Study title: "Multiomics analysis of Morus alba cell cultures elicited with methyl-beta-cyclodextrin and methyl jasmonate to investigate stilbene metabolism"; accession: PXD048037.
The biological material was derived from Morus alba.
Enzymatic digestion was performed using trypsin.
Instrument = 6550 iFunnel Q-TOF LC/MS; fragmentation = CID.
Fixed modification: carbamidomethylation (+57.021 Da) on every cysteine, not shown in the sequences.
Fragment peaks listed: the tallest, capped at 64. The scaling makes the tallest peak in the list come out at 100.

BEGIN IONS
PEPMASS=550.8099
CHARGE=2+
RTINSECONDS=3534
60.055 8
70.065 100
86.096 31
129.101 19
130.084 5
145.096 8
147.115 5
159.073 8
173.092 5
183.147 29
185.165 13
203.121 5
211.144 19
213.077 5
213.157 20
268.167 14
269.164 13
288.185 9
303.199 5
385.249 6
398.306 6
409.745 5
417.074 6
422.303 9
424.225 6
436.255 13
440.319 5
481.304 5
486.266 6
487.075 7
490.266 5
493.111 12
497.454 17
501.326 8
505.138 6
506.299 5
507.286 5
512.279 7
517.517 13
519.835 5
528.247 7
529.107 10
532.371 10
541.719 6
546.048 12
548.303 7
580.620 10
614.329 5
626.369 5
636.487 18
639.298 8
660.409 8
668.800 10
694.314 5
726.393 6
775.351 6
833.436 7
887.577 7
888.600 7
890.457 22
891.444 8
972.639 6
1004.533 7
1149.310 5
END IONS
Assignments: 147.115 y1 +K, 833.436 y7, 890.457 y8 +G, 211.144 b2 +PI, 268.167 b3 +G, 436.255 b5 +PA, 129.101 y1-H2O, 130.084 y1-NH3, 183.147 a2, 70.065 imm P, 86.096 imm L/I
What it could be:
* PIGPAEELFK (35%)
* anything else (65%)
Measured neutral mass: 1099.605 Da